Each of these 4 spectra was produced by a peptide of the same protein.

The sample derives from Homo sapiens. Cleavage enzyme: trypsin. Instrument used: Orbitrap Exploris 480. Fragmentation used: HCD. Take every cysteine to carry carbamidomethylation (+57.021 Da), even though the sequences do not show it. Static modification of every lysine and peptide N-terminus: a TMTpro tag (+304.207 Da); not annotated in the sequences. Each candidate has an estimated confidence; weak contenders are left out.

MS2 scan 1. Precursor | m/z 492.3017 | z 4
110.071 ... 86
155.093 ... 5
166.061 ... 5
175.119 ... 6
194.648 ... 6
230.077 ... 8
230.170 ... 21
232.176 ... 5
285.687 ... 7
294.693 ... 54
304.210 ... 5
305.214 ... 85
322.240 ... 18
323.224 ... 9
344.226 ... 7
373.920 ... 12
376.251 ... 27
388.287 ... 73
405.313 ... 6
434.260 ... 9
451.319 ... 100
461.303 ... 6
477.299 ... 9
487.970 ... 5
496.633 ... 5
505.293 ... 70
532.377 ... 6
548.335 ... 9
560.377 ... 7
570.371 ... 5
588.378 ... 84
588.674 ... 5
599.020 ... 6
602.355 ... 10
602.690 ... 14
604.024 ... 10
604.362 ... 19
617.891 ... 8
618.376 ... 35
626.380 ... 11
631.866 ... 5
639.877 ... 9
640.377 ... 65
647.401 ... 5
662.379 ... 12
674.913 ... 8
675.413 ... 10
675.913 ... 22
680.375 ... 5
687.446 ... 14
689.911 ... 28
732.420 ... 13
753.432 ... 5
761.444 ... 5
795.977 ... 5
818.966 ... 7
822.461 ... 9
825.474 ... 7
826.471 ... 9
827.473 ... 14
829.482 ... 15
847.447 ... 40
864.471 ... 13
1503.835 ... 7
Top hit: AELNDKVHK
How sure: 99%
Could also be: none close
Interpreted peaks: y1 (451.319), immonium H (110.071), tag ion (305.214), y2 (588.378), b2 (505.293), b6++ (640.377), y2++ (294.693), b5 (847.447), b3 (618.376), b7++ (689.911), b1 (376.251), y3 (687.446), b4 (732.420), y4+++ (373.920), internal NDK (662.379), y6++ M+1 (675.413), a2 (477.299), internal DK (548.335), internal ND (230.077), y6++ (674.913), y5++ (617.891), y3++ (344.226), y4++ (560.377), internal KV (532.377), y7+++ (487.970), internal DKV (647.401), y8++ (795.977), internal NDKV (761.444), y2-H2O (570.371), b6-NH3++ (631.866)

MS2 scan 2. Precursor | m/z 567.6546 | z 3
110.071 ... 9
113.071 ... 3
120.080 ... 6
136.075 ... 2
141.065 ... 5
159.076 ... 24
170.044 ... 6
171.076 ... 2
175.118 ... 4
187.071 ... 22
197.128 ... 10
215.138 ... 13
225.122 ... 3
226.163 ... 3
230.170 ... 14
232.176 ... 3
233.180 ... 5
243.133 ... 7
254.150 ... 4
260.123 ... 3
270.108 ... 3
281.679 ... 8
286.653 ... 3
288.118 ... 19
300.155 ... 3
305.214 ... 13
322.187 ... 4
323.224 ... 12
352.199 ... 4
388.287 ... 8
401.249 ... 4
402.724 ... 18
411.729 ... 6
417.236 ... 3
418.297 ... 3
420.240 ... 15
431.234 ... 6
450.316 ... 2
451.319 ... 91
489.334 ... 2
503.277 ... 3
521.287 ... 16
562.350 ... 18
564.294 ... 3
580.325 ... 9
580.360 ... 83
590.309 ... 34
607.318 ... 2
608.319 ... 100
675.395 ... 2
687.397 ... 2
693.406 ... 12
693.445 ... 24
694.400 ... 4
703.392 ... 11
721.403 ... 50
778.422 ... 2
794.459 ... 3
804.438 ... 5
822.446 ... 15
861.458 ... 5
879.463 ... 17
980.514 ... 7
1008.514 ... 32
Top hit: DTSITGELEK
How sure: 99%
Could also be: none close
Interpreted peaks: b3 (608.319), y1 (451.319), y2 (580.360), b4 (721.403), b3-H2O (590.309), b7 (1008.514), internal TG (159.076), y3 (693.445), internal GE (187.071), internal TGE (288.118), y2-H2O (562.350), b2 (521.287), b5 (822.446), b1 (420.240), internal IT (215.138), tag ion (305.214), a4 (693.406), b4-H2O (703.392), internal IT-H2O (197.128), a3 (580.325), y2-H2O++ (281.679), internal EL (243.133), a7 (980.514), internal TG-H2O (141.065), b5-H2O (804.438), b6-H2O (861.458), internal TGE-H2O (270.108), internal EL-H2O (225.122), b2-H2O (503.277), y1++ (226.163), a5 (794.459), internal GEL (300.155)

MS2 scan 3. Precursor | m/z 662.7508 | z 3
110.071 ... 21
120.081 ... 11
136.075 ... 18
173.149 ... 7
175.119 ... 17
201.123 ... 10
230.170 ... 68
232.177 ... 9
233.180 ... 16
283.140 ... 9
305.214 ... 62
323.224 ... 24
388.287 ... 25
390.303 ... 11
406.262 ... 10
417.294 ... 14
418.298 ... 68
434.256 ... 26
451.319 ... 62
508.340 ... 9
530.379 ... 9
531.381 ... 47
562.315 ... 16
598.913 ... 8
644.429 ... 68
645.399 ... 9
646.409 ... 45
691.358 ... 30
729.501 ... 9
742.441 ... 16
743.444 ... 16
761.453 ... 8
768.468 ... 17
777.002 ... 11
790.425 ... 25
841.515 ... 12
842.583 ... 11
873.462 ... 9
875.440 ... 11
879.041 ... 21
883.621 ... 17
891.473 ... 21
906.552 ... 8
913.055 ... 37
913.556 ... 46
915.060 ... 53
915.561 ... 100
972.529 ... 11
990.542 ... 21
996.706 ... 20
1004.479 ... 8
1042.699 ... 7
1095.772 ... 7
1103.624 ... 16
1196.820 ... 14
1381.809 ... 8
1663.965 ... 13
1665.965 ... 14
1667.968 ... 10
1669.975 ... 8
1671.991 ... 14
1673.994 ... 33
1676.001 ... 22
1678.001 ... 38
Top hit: EQEVTVLKK
How sure: 99%
Could also be: none close
Interpreted peaks: tag ion (305.214), y1 (451.319), b3 (691.358), b1 (434.256), b4 (790.425), b5 (891.473), b6 (990.542), y3 (996.706), y2 (883.621), b8++ (768.468), b7 (1103.624), b2 (562.315), y5 (1196.820), y8++ (777.002), b6-H2O (972.529), a1 (406.262), b5-H2O (873.462), y5++ (598.913), y4 (1095.772)

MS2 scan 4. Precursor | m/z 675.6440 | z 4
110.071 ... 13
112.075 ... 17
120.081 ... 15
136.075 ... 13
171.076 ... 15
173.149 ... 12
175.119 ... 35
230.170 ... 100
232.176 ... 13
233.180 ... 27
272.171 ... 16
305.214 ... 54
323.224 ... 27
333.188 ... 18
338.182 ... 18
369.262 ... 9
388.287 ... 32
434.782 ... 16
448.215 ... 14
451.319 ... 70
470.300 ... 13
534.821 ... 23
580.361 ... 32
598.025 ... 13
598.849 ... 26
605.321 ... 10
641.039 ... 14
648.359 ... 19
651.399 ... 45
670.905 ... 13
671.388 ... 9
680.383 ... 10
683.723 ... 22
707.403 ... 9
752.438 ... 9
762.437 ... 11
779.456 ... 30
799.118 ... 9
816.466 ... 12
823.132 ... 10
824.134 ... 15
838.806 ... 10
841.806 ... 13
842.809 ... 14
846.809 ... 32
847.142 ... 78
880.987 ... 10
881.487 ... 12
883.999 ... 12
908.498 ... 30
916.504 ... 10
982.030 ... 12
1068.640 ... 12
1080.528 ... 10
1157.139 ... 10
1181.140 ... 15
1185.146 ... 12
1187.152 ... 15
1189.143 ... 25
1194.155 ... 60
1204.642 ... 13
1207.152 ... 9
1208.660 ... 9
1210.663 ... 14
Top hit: KMAEQYKEQAEK
How sure: 99%
Could also be: none close
Interpreted peaks: y1 (451.319), tag ion (305.214), y3 (651.399), y2 (580.361), y5 (908.498), y4 (779.456), b5++ (598.849), b4++ (534.821), b9+++ (683.723), b2++ (434.782), b8+++ (641.039), b7+++ (598.025), immonium Y (136.075), y6++ (670.905), b3++ (470.300), y9++ M+1 (881.487), y11++ (982.030), y8++ (816.466), b4 (1068.640), y4-NH3 (762.437), y9++ (880.987), y10++ (916.504), b6++ (680.383), b1++ (369.262), y7++ (752.438), b10+++ (707.403), p-NH3++++ (671.388)

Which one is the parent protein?
Myosin-11 (MYH11, P35749).